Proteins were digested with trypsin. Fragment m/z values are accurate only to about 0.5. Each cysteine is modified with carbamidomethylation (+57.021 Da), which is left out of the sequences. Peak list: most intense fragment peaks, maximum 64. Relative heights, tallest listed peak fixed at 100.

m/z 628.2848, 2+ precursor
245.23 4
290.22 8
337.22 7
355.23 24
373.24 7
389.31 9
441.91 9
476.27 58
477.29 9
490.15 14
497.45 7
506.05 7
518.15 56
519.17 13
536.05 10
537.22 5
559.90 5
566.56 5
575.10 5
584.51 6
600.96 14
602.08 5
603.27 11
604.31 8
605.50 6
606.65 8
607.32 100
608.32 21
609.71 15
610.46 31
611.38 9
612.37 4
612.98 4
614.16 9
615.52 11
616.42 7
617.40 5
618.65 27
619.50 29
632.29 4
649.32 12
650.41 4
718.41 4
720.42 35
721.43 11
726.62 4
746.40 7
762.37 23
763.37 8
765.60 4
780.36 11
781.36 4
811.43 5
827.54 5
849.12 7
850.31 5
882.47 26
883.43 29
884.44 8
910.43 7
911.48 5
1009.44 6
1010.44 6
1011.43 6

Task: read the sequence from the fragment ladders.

Precursor: m/z 628.2848; charge: 2+; neutral mass: 1254.555 Da.

y series read C-terminus first; origin at water plus a proton (19.018):
y2 290.22: +271.20 = a mass that would fit D + R
y3 389.31: +99.09 = V
y4 476.27: +86.96 = S
y5 607.32: +131.05 = M
y6 720.42: +113.10 = L/I
y7 883.43: +163.01 = Y
y8 1011.43: +128.00 = K/Q
From the last y ion to the whole peptide (MH+): 244.13 = a mass that would fit D + E, or F + P, or L/I + M, or M(+15.99) + P

The b-ion series, read from the N-terminus, with a start of 1.007 (one proton):
b2 245.23: +244.22 = a mass that would fit D + E, or F + P, or L/I + M, or M(+15.99) + P
b3 373.24: +128.01 = K/Q
b5 649.32: +276.08 = a mass that would fit E + F, or E + M(+15.99), or L/I + Y
b6 780.36: +131.04 = M

Together the steps give (244.22 Da)(K/Q)YLMSV(271.20 Da), with each open stretch written as its mass. Mass does not tell L from I, so L stands for either.

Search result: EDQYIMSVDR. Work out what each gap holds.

- ED: calculated 244.070, observed 244.22
- DR: calculated 271.128, observed 271.20
Total: 1254.555 Da calculated, 1254.555 Da from the precursor.

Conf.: 0.99
Peaks accounted for: 607.32 = y5; 476.27 = y4; 518.15 = b4-H2O; 720.42 = y6; 619.50 = precursor-H2O²⁺; 883.43 = y7; 355.23 = b3-H2O; 762.37 = b6-H2O; 608.32 = y5 iso1; 649.32 = b5; 780.36 = b6; 721.43 = y6 iso1; 389.31 = y3; 477.29 = y4 iso1; 884.44 = y7 iso1; 290.22 = y2; 373.24 = b3; 1011.43 = y8; 781.36 = b6 iso1; 632.29 = b5-NH3; 650.41 = b5 iso1; 245.23 = b2